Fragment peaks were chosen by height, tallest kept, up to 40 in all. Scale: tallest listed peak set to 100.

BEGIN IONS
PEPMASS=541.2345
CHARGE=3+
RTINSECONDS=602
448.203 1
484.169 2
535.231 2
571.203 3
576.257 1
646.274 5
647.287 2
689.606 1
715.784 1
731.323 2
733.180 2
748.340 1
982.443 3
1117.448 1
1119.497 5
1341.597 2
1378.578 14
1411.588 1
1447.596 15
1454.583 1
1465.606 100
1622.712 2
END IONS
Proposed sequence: GVSSGDHSFTAQEDGK 99%
Monoisotopic mass: 1620.7016 Da
Precursor mass error: -12.3 ppm
Intensity explained: 90%
Bonds covered: 9 of 15
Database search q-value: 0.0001
Protein match: GOLD domain-containing protein (PDIGIT_LOCUS15431, A0A9W4UTT8)
Position in protein: 78-93
Measured neutral mass: 1620.682 Da
Residues whose order the peaks leave open: G1-V2, G5-D6, S8-F9, E13-K16
Marked peaks:
- y14, 1465.606
- y14-H2O, 1447.596
- y13, 1378.578
- y12^2, 646.274
- y10, 1119.497
- y9, 982.443
- parent-H2O^3, 535.231
- y6, 647.287
- y7-NH3, 731.323
- y7, 748.340
- y4, 448.203
- y5, 576.257

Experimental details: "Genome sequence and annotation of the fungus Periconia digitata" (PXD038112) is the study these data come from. The sample was sourced from Periconia digitata. Recorded for this sample: strain: Y3 (CNCM I-4278); material: mycelium. Cleavage enzyme: trypsin. Measured on timsTOF Pro.